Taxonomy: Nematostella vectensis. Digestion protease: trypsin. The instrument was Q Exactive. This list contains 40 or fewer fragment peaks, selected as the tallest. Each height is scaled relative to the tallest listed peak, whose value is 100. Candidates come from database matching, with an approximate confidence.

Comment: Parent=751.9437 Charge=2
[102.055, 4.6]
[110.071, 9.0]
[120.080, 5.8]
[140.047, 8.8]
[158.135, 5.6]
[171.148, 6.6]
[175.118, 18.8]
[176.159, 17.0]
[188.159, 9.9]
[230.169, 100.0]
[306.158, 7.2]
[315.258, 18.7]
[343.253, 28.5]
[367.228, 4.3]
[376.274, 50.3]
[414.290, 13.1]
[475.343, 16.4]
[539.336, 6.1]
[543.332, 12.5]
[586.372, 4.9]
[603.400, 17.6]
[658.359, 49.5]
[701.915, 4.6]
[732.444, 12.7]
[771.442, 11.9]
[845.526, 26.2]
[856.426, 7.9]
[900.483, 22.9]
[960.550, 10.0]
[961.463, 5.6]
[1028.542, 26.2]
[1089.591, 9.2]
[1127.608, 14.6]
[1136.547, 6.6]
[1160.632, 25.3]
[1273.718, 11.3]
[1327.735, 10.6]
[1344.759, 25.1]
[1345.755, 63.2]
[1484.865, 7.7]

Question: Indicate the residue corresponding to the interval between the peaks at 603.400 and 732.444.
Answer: The distance between the peaks is 129.044, which fits the residue mass of glutamate (E), 129.043.

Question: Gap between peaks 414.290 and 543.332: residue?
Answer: Observed difference: 129.042. Matching residue: glutamate (E). Residue mass: 129.043.

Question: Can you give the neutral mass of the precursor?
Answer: Computed: 1501.873 Da. Method: (m/z − 1.00728) × 2.

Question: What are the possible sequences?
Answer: (tmt)-LAEDLEQVK(tmt)
Confidence: 0.99

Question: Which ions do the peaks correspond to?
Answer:
ion	m/z
imm(E)	102.06
whole tag	230.17
a1+	315.26
b1+	343.25
y1+	376.27
b2+	414.29
y2+	475.34
b3+	543.33
y3-NH3+	586.37
y3+	603.40
b4+	658.36
y4+	732.44
b5+	771.44
y5+	845.53
b6+	900.48
y6+	960.55
b7+	1028.54
y7+	1089.59
b8+	1127.61
y8+	1160.63

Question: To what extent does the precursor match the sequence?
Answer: m/z calculated: 751.9452. Resulting error: -1.9 ppm.